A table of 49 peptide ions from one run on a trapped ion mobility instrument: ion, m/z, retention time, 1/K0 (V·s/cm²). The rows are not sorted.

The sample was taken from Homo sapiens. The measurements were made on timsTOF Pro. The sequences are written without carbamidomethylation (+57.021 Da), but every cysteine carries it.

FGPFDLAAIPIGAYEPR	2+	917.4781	101.5	1.136
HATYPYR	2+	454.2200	10.3	0.835
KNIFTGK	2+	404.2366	11.8	0.758
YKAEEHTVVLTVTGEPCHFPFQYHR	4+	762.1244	55.8	0.985
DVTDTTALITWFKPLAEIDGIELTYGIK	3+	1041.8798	112.0	1.096
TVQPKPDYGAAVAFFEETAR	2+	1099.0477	74.6	1.256
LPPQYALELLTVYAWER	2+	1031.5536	105.9	1.202
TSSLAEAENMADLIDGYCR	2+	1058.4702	81.8	1.207
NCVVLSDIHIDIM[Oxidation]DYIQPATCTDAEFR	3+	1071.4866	91.4	1.059
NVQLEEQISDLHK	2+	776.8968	45.3	1.063
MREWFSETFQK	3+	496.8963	51.8	0.765
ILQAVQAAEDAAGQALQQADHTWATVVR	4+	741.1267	105.0	0.975
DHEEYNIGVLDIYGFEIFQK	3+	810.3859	102.1	0.939
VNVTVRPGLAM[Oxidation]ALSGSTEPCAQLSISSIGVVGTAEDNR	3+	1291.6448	81.8	1.189
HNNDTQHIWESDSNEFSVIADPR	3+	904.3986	60.6	1.012
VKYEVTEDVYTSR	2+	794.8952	38.2	1.057
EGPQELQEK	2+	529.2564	21.1	0.857
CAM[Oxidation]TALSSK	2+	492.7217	11.5	0.839
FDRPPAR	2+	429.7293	14.6	0.803
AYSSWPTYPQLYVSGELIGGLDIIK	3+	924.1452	106.1	1.178
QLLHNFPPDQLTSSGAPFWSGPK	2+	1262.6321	77.7	1.326
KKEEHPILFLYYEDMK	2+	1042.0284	59.3	1.216
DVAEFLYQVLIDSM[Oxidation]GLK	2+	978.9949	112.2	1.155
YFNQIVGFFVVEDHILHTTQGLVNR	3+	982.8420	103.0	1.122
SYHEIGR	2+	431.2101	7.1	0.788
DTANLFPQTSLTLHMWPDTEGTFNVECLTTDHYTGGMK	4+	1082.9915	97.7	1.209
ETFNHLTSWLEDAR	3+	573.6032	67.9	0.829
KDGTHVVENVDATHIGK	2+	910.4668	27.1	1.086
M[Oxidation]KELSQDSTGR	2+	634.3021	14.2	0.930
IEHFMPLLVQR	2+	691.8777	59.2	0.987
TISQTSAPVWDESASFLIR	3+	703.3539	83.3	0.970
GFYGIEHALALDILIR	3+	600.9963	95.7	0.883
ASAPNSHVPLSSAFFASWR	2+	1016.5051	71.9	1.192
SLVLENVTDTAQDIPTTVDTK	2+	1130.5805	73.5	1.259
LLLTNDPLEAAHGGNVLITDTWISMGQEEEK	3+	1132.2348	96.5	1.129
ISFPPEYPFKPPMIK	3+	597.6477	76.6	0.793
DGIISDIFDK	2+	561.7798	78.0	0.893
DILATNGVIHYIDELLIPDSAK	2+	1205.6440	108.2	1.341
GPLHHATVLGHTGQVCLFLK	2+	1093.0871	49.6	1.262
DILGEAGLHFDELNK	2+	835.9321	74.2	1.138
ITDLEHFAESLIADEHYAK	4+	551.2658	85.1	0.872
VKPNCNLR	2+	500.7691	10.4	0.854
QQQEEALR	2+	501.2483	13.9	0.875
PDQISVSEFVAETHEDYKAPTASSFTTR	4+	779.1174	68.4	0.977
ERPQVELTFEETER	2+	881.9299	47.1	1.099
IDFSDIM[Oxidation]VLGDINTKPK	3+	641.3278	76.8	0.943
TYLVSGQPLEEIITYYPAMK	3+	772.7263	96.8	0.991
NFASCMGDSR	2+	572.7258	28.7	0.868
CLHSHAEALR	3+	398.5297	9.1	0.788